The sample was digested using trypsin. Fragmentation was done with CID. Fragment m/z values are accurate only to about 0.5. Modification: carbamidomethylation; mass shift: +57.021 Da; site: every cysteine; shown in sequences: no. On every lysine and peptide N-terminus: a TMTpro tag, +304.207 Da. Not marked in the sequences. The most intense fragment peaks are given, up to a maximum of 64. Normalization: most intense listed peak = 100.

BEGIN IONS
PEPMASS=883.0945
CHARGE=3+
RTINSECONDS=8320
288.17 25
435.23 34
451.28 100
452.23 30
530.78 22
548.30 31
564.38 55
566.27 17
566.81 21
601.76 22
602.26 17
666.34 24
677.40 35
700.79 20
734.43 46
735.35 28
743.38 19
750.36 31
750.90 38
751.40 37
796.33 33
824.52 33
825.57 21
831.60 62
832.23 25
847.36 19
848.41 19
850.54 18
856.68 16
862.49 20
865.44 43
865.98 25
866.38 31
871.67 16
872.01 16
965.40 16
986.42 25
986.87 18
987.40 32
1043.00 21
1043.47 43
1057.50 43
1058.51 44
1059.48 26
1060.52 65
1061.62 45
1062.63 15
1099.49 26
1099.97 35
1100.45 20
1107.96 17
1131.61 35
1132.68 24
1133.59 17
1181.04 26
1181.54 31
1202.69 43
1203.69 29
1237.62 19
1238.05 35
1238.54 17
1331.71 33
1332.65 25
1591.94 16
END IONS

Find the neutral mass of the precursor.
2646.262 Da, the result of (m/z minus 1.00728) times 3.

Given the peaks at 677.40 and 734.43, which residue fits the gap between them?
The match is glycine (G): gap 57.03, residue mass 57.02.

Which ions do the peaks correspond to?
{"288.17": "y2 +IR", "435.23": "y3 +M[Oxidation]", "548.30": "y4 +L", "677.40": "y5 +E", "734.43": "y6 +G", "1057.50": "y8 +YC", "965.40": "y16^2+", "1060.52": "b7", "530.78": "b7^2+", "1131.61": "b8 +A", "1202.69": "b9 +A", "1331.71": "b10 +E", "666.34": "b10^2+", "796.33": "b12^2+ +CV", "986.42": "b15^2+ +YCG", "1181.04": "b18^2+ +ELM[Oxidation]", "735.35": "y6 isotope", "1061.62": "b7 isotope", "1132.68": "b8 isotope", "1203.69": "b9 isotope", "1332.65": "b10 isotope"}

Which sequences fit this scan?
ADLDELVAAECVYCGELM[Oxidation]IR
Confidence: 0.99